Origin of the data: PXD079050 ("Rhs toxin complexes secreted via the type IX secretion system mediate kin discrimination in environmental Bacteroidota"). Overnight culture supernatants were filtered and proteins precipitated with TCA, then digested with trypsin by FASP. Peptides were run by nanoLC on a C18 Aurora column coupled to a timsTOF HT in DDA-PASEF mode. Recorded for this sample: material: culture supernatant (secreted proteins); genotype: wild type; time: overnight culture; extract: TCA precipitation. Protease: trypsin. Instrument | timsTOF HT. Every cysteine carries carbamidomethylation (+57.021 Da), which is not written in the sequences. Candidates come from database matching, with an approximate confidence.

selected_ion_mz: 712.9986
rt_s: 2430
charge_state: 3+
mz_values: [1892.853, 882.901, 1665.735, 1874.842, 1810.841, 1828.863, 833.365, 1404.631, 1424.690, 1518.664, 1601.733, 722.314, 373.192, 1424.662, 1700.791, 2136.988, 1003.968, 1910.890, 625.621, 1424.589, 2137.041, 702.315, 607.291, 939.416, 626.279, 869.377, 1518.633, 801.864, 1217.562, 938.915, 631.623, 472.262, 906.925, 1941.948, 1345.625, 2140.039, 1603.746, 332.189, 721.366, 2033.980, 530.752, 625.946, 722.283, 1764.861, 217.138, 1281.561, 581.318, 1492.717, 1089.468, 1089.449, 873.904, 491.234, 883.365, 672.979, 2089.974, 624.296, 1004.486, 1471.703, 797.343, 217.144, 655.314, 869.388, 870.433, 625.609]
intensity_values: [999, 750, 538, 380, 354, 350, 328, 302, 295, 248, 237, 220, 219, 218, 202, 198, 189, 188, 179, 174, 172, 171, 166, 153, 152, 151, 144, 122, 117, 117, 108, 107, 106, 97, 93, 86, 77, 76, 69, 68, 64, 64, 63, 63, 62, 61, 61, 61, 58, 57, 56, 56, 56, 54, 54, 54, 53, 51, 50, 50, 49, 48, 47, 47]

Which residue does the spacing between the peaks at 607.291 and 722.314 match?
Observed difference: 115.023. Matching residue: aspartate (D). Residue mass: 115.027.

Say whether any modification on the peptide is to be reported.
Yes. Reportable: oxidation on M15.

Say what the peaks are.
y16+ 1892.853, y15++ 882.901, y14+ 1665.735, y16-H2O+ 1874.842, y16-CH4SO+ 1828.863, y14++ 833.365, y13+ 1518.664, y14-CH4SO+ 1601.733, y6+ 722.314, b3+ 373.192, y15-CH4SO+ 1700.791, precursor+ 2136.988, y12++ 702.315, y5+ 607.291, b11-NH3++ 626.279, y7+ 869.377, y10+ 1217.562, y16+++ 631.623, b4+ 472.262, y17-CH4SO+ 1941.948, y3+ 332.189, a2+ 217.138, y9+ 1089.468, y15-H2O++ 873.904

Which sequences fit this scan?
MIQVFDGEKGYFDQM(ox)GQK (very high)